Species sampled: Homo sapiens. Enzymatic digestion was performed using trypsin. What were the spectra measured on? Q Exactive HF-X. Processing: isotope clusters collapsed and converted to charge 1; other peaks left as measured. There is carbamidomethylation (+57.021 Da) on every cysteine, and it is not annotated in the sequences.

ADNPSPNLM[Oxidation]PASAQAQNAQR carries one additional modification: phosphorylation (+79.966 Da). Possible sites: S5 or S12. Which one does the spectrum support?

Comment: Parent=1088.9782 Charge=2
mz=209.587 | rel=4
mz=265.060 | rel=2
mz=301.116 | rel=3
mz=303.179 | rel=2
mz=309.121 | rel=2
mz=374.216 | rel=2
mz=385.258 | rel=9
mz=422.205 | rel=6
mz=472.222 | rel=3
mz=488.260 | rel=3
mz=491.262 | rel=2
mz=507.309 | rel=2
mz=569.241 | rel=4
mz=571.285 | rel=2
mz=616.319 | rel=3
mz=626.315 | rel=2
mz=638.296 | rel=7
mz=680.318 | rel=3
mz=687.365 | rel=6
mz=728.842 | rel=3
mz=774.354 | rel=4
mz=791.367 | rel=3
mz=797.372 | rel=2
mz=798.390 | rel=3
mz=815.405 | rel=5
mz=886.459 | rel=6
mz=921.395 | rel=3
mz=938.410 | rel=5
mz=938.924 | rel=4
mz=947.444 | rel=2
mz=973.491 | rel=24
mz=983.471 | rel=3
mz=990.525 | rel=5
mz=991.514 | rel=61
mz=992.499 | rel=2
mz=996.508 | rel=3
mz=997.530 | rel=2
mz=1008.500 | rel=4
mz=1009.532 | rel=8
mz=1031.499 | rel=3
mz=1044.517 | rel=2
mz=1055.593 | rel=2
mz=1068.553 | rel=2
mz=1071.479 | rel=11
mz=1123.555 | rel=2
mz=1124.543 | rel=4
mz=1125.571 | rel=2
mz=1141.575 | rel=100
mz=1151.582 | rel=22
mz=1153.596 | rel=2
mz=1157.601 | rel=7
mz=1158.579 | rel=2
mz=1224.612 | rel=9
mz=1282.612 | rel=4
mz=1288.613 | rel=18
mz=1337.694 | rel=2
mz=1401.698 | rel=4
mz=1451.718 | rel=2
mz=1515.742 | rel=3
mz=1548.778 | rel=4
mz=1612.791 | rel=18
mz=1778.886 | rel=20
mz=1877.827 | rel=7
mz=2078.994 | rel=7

The modification resides on S5; written in full, ADNPS[Phospho]PNLM[Oxidation]PASAQAQNAQR. The site that agrees with y9 at 973.491, y11 at 1141.575 and y12 at 1288.613 is S5 and not S12.

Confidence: 99%
Fragment annotation: 265.060 is internal-PS[Phospho] | 301.116 is b3 | 303.179 is y2 | 374.216 is y3 | 472.222 is internal-PNLM[Oxidation] | 488.260 is y4 | 616.319 is y5 | 791.367 is b8-H3PO4 | 798.390 is y7-NH3 | 886.459 is y8 | 938.410 is b9-H3PO4 | 938.924 is y17++ | 973.491 is y9 | 1044.517 is y10 | 1123.555 is y11-H2O | 1124.543 is y11-NH3 | 1141.575 is y11 | 1224.612 is y12-CH4SO | 1288.613 is y12 | 1337.694 is y13-CH4SO | 1401.698 is y13 | 1515.742 is y14 | 1612.791 is y15